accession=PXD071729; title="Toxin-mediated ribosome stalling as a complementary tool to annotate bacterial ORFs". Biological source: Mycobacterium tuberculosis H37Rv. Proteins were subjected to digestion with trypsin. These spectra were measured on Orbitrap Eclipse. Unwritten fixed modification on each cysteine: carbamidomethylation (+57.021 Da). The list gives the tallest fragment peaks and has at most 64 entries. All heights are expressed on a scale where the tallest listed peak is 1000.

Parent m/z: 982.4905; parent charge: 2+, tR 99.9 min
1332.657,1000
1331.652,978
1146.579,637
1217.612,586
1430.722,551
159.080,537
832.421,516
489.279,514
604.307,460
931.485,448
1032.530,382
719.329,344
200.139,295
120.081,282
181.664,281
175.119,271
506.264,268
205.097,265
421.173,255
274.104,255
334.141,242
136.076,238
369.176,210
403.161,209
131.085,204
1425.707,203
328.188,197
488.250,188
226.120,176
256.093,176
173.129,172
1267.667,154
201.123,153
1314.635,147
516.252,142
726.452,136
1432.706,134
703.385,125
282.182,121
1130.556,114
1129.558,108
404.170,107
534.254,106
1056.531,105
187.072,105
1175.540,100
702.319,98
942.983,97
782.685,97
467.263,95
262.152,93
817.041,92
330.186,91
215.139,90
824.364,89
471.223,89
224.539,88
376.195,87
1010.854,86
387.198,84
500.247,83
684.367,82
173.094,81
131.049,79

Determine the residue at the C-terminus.
Arginine [R].

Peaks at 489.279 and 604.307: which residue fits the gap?
For a gap of 115.028, the match is aspartate (D), with residue mass 115.027.

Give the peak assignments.
immonium F (120.081), internal SI-CO (173.129), y1 (175.119), internal GE (187.072), internal SI (201.123), b2 (205.097), internal GES-H2O (256.093), y2 (262.152), internal GES (274.104), internal VLD (328.188), b3 (334.141), y3 (376.195), b4-H2O (403.161), b4 (421.173), y4 (489.279), a5 (506.264), b5-H2O (516.252), b5 (534.254), y5 (604.307), y6 (719.329), y7 (832.421), y8 (931.485), y9 (1032.530), y10-NH3 (1129.558), y10-NH3 13C (1130.556), y10 (1146.579), y11 (1217.612), y12-NH3 (1314.635), y12 (1331.652), y12 13C (1332.657), y13 (1430.722)

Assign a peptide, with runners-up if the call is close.
FGESIVNANTVLDDLNSR (0.99)

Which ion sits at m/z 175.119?
m/z 175.119: y1, the last residue (R), charge 1+.

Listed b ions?
b2, b3, b4 and b5.

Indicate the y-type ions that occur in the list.
y1, y2, y3, y4, y5, y6, y7, y8, y9, y10, y11, y12 and y13.